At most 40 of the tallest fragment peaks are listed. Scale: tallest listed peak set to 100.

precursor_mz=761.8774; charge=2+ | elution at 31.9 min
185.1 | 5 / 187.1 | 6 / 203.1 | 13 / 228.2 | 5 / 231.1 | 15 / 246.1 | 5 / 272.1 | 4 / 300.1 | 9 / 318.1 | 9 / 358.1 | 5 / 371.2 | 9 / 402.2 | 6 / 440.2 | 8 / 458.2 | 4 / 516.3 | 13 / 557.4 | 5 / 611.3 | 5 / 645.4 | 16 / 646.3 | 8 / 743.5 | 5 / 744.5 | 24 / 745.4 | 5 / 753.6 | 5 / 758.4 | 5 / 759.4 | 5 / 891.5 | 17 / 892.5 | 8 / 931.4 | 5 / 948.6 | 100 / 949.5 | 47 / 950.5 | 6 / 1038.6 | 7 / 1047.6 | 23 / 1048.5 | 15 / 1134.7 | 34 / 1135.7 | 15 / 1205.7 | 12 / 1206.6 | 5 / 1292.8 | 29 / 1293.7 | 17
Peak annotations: 402.2 (y3+ +INR) | 516.3 (y4+ +N) | 645.4 (y5+ +E) | 744.5 (y6+ +V) | 891.5 (y7+ +F) | 948.6 (y8+ +G) | 1047.6 (y9+ +V) | 1134.7 (y10+ +S) | 1205.7 (y11+ +A) | 1292.8 (y12+ +S) | 231.1 (b2+ +TE) | 318.1 (b3+ +S) | 272.1 (y2-NH3+) | 931.4 (y8-NH3+) | 300.1 (b3-H2O+) | 371.2 (b4-H2O+) | 458.2 (b5-H2O+) | 557.4 (b6-H2O+) | 203.1 (a2+) | 646.3 (y5+ 13C) | 745.4 (y6+ 13C) | 892.5 (y7+ 13C) | 949.5 (y8+ 13C) | 1048.5 (y9+ 13C) | 1135.7 (y10+ 13C) | 1293.7 (y12+ 13C)
Putative IDs:
* TESASVGFVENINR (confidence 99%)
Elemental formula: C64H103N19O24
Monoisotopic mass: 1521.7423 Da
Matched intensity: 86%

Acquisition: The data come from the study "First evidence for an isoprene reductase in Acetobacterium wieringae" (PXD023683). Conditions of this sample: organism: enrichment culture (Acetobacterium wieringae and Comamonas sp.); material: cells; medium: H2/bicarbonate minimal medium; treatment: no isoprene; time: 10 days. Digest: trypsin. For these measurements the instrument was Orbitrap Fusion Lumos and fragmentation was done by HCD. Fragment masses are of low resolution, good to about 0.5 m/z.